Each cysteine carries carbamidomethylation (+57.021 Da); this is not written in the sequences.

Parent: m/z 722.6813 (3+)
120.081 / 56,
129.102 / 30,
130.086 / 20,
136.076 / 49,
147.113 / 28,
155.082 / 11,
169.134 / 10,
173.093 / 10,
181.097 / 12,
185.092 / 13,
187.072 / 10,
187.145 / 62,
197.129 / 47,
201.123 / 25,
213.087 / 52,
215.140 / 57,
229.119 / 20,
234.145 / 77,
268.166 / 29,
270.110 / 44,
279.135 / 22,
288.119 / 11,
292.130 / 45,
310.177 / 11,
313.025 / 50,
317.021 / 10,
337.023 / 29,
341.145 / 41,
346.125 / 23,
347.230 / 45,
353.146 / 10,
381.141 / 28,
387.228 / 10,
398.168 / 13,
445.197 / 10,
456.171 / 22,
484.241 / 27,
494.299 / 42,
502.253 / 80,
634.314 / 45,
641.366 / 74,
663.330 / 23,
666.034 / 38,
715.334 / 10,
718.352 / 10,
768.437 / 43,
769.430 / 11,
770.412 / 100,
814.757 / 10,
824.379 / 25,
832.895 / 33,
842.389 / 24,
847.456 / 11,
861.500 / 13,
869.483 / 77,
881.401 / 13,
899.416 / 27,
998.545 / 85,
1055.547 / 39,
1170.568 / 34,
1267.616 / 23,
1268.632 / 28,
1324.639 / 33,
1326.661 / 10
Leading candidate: LTATDPDQGPN(+0.98)GEVEFFLSK [0.99]
PTMs: deamidation on N11
Calculated monoisotopic mass: 2165.0164 Da
From protein: Protocadherin-12 (PCDH12, Q9NPG4)
Position in protein: 266-285
Matched peaks: {"120.08": "imm F", "129.10": "y1-H2O", "130.09": "y1-NH3", "147.11": "y1", "155.08": "internal GP", "173.09": "internal TA", "185.09": "internal DP-CO", "187.07": "internal GE", "187.15": "a2", "197.13": "b2-H2O", "201.12": "internal LS", "213.09": "internal DP", "215.14": "b2", "229.12": "internal EV", "234.15": "y2", "268.17": "b3-H2O", "270.11": "internal GPN(+0.98)", "288.12": "internal ATD", "341.15": "internal PDQ", "347.23": "y3", "387.23": "b4", "398.17": "internal PDQG", "456.17": "internal DPDQ", "484.24": "b5-H2O", "494.30": "y4", "502.25": "b5", "634.31": "y11²⁺", "641.37": "y5", "718.35": "y13-NH3²⁺", "770.41": "y6", "824.38": "b8-H2O", "832.90": "y15²⁺", "842.39": "b8", "869.48": "y7", "881.40": "b9-H2O", "899.42": "b9", "1055.55": "y9", "1170.57": "y10", "1267.62": "y11", "1324.64": "y12"}

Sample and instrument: Organism(s): Homo sapiens. Proteins were proteolysed with trypsin. Fragmented by HCD.